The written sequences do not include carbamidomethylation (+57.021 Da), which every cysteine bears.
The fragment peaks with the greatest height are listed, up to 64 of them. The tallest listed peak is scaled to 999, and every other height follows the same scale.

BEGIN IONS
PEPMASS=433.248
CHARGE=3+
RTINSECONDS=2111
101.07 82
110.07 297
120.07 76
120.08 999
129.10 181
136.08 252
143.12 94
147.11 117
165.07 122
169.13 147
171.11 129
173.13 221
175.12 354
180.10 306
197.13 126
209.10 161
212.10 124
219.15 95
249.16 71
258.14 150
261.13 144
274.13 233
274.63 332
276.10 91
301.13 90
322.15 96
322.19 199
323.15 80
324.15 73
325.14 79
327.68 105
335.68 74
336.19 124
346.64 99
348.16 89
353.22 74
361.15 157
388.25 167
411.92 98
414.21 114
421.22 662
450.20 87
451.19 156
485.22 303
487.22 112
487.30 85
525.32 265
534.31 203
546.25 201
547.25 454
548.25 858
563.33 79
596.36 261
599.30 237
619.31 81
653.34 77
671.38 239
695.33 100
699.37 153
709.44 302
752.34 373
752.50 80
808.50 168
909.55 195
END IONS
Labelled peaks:
147.11  y1
388.25  y3
525.32  y4
596.36  y5
709.44  y6
808.50  y7
909.55  y8
261.13  b2
129.10  y1-H2O
258.14  y2-NH3
197.13  b2-CH4SO
411.92  prec-CH4SO^3+
101.07  Q immonium
110.07  H immonium
Match: IM(ox)QTVLAHLQK
Match confidence: 0.99
Other possibilities: none found
Elemental formula: C57H100N16O16S | Theoretical neutral mass: 1296.7224 Da | Backbone bonds with an ion: 8 of 10 | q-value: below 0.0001 | Protein match: Uncharacterized protein (TGME49_309600, A0A125YR84) | Location: 603-613 | Order not shown by the fragments: I1-M2, L9-Q10

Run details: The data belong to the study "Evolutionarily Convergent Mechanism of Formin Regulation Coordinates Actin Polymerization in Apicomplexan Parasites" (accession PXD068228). The analysed material came from Toxoplasma gondii ME49. Conditions of this sample: strain: ME49; extract: in-gel tryptic digest. Protease for the digest: trypsin. Data were collected on Orbitrap Eclipse.